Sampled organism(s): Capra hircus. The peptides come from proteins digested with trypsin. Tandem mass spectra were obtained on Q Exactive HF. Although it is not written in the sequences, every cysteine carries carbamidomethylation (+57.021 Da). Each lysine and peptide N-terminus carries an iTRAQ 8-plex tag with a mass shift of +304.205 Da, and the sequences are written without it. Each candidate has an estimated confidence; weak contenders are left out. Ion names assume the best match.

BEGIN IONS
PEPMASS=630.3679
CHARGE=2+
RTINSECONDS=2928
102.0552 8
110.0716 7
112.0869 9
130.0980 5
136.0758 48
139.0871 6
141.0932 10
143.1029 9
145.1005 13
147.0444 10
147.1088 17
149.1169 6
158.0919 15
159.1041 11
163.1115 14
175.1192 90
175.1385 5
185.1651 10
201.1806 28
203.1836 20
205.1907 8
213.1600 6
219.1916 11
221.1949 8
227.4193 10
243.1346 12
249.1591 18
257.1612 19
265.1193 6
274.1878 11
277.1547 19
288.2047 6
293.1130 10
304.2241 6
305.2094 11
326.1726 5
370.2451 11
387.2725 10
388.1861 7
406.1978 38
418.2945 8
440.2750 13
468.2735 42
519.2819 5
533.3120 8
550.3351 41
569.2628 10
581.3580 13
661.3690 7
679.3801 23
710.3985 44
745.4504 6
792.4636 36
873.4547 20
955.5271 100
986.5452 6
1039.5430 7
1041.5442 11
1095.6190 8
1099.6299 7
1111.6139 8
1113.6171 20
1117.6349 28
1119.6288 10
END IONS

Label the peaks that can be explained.
175.1192	y1 +R
274.1878	y2 +V
387.2725	y3 +L
550.3351	y4 +Y
679.3801	y5 +E
792.4636	y6 +I
468.2735	b1 +Y
581.3580	b2 +I
710.3985	b3 +E
873.4547	b4 +Y
986.5452	b5 +L
158.0919	y1-NH3
257.1612	y2-NH3
370.2451	y3-NH3
533.3120	y4-NH3
661.3690	y5-H2O
440.2750	a1
185.1651	internal LV-CO
213.1600	internal LV
243.1346	internal IE
249.1591	internal YL-CO
265.1193	internal EY-CO
277.1547	internal YL
293.1130	internal EY
388.1861	internal IEY-H2O
406.1978	internal IEY
519.2819	internal IEYL
102.0552	imm. E
112.0869	imm. R-NH3
136.0758	imm. Y

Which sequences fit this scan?
YIEYLVR
Confidence: 99%
Next best: none in contention

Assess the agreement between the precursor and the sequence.
Expected m/z 630.3687; deviation -1.3 ppm.